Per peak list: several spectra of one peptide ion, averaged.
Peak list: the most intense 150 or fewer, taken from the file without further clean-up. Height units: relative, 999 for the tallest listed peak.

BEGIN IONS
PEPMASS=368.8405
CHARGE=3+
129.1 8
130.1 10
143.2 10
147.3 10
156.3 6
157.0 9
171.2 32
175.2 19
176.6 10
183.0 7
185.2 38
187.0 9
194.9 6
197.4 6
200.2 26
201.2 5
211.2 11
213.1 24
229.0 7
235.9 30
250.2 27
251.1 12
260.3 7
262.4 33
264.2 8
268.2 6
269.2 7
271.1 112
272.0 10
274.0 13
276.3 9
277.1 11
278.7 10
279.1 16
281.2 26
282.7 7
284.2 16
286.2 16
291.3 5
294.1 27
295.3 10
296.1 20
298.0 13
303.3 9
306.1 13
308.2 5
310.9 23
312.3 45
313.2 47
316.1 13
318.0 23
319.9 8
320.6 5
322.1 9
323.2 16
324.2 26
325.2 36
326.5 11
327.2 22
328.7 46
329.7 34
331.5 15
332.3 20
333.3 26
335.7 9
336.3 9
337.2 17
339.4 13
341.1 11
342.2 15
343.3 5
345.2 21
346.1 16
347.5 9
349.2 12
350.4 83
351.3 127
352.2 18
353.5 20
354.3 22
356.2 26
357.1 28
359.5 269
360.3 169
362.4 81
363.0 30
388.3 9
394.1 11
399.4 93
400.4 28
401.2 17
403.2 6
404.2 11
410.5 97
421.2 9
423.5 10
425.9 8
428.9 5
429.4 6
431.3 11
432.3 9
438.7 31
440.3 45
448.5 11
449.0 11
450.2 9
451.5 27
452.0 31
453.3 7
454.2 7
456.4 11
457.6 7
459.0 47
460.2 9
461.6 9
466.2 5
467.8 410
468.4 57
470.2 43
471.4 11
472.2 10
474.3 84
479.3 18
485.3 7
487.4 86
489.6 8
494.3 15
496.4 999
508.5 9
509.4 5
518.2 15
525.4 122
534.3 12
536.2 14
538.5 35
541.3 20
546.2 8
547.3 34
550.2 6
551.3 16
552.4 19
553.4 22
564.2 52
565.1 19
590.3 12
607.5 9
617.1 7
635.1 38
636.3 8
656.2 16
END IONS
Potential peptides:
* LGDYDAASHR (confidence 99%)
Mods: none
Formula: C46H69N15O17
Calculated mass: 1103.4996 Da
Intensity explained: 41%
Protein: Nucleoporin nup132 (nup132, Q9UTH0)
Protein's organism: Schizosaccharomyces pombe
Order taken from the database: Y4-D5, S8-R10
Annotation: 171.2 [b2] | 271.1 [y5++] | 399.4 [y3] | 400.4 [y3 isotope] | 410.5 [y7++] | 467.8 [y8++] | 470.2 [y4] | 471.4 [y4 isotope] | 487.4 [y9-H2O++] | 496.4 [y9++] | 541.3 [y5] | 564.2 [b5] | 565.1 [b5 isotope] | 635.1 [b6]

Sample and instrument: Sample source (organism): Schizosaccharomyces pombe. Precursors were fragmented using CID. Fragments were measured at unit resolution, so match them within 0.5 m/z.